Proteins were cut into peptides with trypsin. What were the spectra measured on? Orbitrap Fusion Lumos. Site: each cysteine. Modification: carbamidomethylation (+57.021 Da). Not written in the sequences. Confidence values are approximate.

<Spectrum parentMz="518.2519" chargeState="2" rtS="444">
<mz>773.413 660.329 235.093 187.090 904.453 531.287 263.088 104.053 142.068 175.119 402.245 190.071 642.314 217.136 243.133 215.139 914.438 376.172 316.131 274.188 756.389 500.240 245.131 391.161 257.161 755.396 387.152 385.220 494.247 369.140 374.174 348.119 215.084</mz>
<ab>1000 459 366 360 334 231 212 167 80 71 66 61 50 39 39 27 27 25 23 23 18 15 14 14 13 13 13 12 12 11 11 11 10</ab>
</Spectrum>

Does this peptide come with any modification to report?
No modification to report.

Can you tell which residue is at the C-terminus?
The residue is arginine (R).

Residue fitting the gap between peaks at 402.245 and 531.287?
The interval measures 129.042 and matches glutamate (E), residue mass 129.043.

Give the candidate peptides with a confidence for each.
MMLEEQVR (0.99)

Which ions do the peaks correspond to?
104.053 is imm M | 175.119 is y1 | 215.139 is LE-CO internal | 217.136 is ML-CO internal | 235.093 is a2 | 243.133 is LE internal | 245.131 is ML internal | 257.161 is y2-NH3 | 263.088 is b2 | 274.188 is y2 | 369.140 is EEQ-H2O internal | 374.174 is MLE internal | 376.172 is b3 | 385.220 is y3-NH3 | 387.152 is EEQ internal | 402.245 is y3 | 531.287 is y4 | 642.314 is y5-H2O | 660.329 is y5 | 755.396 is y6-H2O | 756.389 is y6-NH3 | 773.413 is y6 | 904.453 is y7

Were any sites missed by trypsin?
It has none.

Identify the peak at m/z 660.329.
The peak at m/z 660.329 comes from y5, that is, the last 5 residues (EEQVR), charge 1+.

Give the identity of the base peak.
The peak at m/z 773.413 belongs to y6, i.e. the last 6 residues (LEEQVR), charge 1+.

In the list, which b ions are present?
b2 and b3.